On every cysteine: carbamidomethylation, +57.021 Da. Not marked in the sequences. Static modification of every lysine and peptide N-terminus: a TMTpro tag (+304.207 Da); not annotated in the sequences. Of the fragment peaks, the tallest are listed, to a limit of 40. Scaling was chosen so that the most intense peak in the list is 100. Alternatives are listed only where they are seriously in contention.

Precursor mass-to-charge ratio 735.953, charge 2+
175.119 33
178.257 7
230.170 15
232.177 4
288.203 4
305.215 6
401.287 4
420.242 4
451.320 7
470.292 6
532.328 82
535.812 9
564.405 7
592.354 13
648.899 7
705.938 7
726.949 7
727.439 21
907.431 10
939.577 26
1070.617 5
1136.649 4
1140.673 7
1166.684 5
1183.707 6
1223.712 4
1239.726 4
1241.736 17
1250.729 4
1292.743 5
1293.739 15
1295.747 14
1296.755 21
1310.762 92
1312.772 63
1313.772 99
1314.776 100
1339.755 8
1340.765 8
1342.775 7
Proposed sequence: SKDMIIR
How sure: 95%
Elemental formula: C52[13C]14H117N13[15N]4O17S
Theoretical neutral mass: 1469.8885 Da
Backbone bonds with an ion: 4 of 6
Protein match: Medium-chain acyl-CoA ligase ACSF2, mitochondrial (Acsf2, Q8VCW8)
Species: Mus musculus
Neutral mass: 1469.891 Da
Stretches of unproven order: S1-D3
Annotation: 175.119 -> y1, 288.203 -> y2, 401.287 -> y3, 532.328 -> y4, 939.577 -> b3, 1070.617 -> b4, 535.812 -> b4++, 1183.707 -> b5, 592.354 -> b5++, 648.899 -> b6++, 1166.684 -> b5-NH3, 726.949 -> parent-H2O++, 727.439 -> parent-NH3++, 305.215 -> intact tag

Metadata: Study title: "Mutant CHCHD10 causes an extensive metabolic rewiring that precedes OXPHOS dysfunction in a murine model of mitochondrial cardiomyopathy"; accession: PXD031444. The sample comes from Mus musculus. Experimental condition: material: heart. Digestion of the proteins employed trypsin. MS/MS on Orbitrap Fusion Lumos, fragmentation by HCD.